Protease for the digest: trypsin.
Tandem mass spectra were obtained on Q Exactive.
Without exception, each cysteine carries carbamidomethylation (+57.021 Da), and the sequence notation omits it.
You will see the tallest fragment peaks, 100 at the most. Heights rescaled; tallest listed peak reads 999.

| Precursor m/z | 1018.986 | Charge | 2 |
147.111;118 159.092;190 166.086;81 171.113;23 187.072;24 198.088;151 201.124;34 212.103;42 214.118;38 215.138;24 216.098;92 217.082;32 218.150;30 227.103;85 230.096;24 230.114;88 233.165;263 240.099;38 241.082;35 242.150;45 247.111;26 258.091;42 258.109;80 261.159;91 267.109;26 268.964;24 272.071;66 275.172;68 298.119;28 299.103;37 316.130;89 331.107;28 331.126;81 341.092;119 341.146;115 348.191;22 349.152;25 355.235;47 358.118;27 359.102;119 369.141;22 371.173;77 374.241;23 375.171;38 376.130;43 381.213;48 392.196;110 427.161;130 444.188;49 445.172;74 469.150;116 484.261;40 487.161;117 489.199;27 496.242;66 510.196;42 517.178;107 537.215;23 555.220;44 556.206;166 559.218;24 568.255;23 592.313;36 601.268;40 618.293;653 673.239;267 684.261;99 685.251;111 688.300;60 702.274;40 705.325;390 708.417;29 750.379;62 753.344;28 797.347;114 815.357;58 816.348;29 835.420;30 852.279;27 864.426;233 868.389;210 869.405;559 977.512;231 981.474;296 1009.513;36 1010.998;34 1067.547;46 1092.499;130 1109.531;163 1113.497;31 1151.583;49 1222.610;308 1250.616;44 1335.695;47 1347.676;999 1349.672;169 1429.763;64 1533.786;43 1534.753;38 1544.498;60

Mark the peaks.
[(618.293, "y5"), (705.325, "y6"), (1222.610, "y10"), (981.474, "y8"), (868.389, "y7"), (159.092, "immonium W"), (556.206, "b4-NH3"), (1109.531, "y9"), (427.161, "b3-NH3"), (1092.499, "y9-NH3"), (147.111, "y1"), (341.146, "int. PEN"), (797.347, "b6-H2O"), (685.251, "b5-NH3"), (392.196, "y3"), (684.261, "b5-H2O"), (230.114, "a2"), (258.109, "b2"), (445.172, "int. EWE"), (688.300, "y6-NH3"), (815.357, "b6"), (444.188, "b3"), (1151.583, "b9-H2O"), (355.235, "int. IIQ"), (1335.695, "y11"), (555.220, "b4-H2O"), (702.274, "b5"), (601.268, "y5-NH3"), (375.171, "y3-NH3"), (240.099, "b2-H2O"), (241.082, "b2-NH3")]

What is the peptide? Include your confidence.
QEWEEIIQLYSPENMK - very strong